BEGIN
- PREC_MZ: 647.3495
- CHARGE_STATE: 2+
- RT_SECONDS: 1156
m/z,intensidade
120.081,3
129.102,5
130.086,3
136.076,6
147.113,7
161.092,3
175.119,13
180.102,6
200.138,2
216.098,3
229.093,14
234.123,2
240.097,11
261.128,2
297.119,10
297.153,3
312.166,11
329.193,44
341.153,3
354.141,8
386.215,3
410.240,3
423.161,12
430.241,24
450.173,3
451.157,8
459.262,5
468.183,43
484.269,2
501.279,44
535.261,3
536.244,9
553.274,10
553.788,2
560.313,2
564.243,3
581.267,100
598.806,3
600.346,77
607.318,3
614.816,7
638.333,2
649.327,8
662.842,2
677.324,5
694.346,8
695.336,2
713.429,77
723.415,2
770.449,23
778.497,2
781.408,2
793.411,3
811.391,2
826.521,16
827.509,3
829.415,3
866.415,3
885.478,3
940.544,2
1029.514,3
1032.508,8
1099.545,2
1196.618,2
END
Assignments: 175.12 y(1), 329.19 y(3), 430.24 y(4), 501.28 y(5), 600.35 y(6), 713.43 y(7), 826.52 y(8), 240.10 b(2), 297.12 b(3), 354.14 b(4), 468.18 b(5), 581.27 b(6), 694.35 b(7), 312.17 y(3)-NH3, 450.17 b(5)-H2O, 451.16 b(5)-NH3, 564.24 b(6)-NH3, 677.32 b(7)-NH3, 553.27 a(6), 229.09 int. GGN
Assignment: [Gln->pyro-Glu]-QQGGNIIVATPGR, probability 0.99
PTMs: cyclisation to pyroglutamate on the N-terminus
Elemental formula: C55H92N18O18
Calculated monoisotopic mass: 1292.6837 Da
Precursor error: +0.6 ppm
Matched intensity: 75%
Bond coverage: 10 of 12
Protein match: ATP-dependent RNA helicase DDX55 (DDX55, Q8NHQ9)
Residues: 132-144
Neutral mass: 1292.684 Da
Stretches of unproven order: Q1-Q2, P11-G12

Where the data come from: The sample is from Homo sapiens. The sample: run type: fraction series; strain: HEK293; material: cells; fraction: 08. Protease: trypsin. How were the ions fragmented? By HCD.